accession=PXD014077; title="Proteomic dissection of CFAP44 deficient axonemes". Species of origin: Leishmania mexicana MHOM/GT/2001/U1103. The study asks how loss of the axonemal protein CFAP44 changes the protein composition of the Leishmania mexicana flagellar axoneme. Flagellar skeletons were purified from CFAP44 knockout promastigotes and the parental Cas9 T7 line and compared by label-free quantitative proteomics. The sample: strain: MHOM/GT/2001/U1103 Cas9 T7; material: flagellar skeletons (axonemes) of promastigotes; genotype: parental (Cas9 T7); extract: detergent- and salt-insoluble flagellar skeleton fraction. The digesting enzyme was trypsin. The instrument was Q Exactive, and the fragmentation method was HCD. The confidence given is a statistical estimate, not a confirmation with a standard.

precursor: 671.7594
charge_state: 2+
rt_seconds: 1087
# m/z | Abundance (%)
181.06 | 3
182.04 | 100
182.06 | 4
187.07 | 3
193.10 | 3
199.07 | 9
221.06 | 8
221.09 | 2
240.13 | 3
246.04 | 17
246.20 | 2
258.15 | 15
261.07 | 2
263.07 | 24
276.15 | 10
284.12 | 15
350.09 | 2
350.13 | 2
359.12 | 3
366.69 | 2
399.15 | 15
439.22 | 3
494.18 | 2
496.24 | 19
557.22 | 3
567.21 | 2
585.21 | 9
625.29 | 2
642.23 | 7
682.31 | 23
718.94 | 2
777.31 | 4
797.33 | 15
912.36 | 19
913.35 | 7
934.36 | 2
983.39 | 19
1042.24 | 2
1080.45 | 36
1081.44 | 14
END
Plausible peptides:
1) DM(+15.99)PADDGEGYEK (99%)
Theoretical neutral mass: 1341.5031 Da | Precursor error: +0.9 ppm | Bonds covered: 9 of 11 | Protein match: Microtubule-associated protein (LMXM_05_0380, E9AKE4) | Observed mass: 1341.504 Da
Ion assignments: y2 = 276.15, y3 = 439.22, y4 = 496.24, y5 = 625.29, y6 = 682.31, y7 = 797.33, y8 = 912.36, y9 = 983.39, y10 = 1080.45, b2 = 263.07, y2-H2O = 258.15, b2-CH4SO = 199.07, int(AD) = 187.07, int(GY-CO) = 193.10, int(GY) = 221.09, int(PAD) = 284.12, int(EGY) = 350.13, int(ADDG) = 359.12, int(PADD) = 399.15, int(PADDGE) = 585.21